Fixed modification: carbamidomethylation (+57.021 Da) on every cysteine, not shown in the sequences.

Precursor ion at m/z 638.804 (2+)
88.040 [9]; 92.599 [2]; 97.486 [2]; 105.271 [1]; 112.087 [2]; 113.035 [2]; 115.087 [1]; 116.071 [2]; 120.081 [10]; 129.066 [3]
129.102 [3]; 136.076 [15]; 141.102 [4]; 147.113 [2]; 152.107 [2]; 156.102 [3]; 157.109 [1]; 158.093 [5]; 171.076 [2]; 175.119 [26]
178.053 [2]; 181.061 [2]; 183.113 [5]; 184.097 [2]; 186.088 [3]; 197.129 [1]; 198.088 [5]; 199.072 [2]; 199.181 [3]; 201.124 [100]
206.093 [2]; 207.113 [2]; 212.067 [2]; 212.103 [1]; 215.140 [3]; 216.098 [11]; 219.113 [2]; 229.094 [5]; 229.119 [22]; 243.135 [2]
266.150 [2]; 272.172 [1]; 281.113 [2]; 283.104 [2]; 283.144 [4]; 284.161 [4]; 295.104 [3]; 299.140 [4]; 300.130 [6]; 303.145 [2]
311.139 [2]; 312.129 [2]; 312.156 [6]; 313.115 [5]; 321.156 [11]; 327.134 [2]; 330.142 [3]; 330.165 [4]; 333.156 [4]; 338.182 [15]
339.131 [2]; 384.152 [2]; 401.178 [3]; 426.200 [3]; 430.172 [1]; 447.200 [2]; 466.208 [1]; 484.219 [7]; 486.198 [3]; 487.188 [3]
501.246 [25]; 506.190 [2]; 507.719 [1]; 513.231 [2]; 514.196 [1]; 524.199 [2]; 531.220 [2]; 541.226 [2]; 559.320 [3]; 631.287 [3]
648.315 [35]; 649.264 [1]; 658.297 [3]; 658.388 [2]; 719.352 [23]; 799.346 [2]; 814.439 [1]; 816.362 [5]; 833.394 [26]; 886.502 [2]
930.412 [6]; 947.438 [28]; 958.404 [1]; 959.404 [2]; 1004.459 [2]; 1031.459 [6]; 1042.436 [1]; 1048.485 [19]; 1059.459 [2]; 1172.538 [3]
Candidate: DLTNNAFYYR
Probability correct: 0.99
Other possibilities: none found
Theoretical neutral mass: 1275.5884 Da
Intensity explained: 80%
Cleavages seen: 8 of 9
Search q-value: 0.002
Order not shown by the fragments: D1-L2
Peak labels:
ion	m/z
y1	175.119
y2	338.182
y3	501.246
y4	648.315
y5	719.352
y6	833.394
y7	947.438
y8	1048.485
b2	229.119
b3	330.165
y1-18	157.109
y1-17	158.093
y2-17	321.156
y3-17	484.219
y4-17	631.287
y6-17	816.362
y7-17	930.412
y8-17	1031.459
b3-18	312.156
b4-18	426.200
b5-17	541.226
a1	88.040
a2	201.124
internal-NA	186.088
internal-LT-18	197.129
internal-TN-18	198.088
internal-LT	215.140
internal-TN	216.098
internal-AF	219.113
internal-NN	229.094
internal-FY-28	283.144
internal-YY-28	299.140
internal-NNA	300.130
internal-FY	311.139
internal-TNN-18	312.129
internal-YY	327.134
internal-TNN	330.142
internal-NAF	333.156
internal-TNNA	401.178
internal-NNAF	447.200
imm(R-17)	112.087
imm(F)	120.081
imm(Y)	136.076

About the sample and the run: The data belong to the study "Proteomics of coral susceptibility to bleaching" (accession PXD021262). Conditions of this sample: organism: Montipora capitata; material: coral tissue and skeletal matrix. Enzymatic digestion was performed using trypsin. Instrument and fragmentation method: Q Exactive, HCD.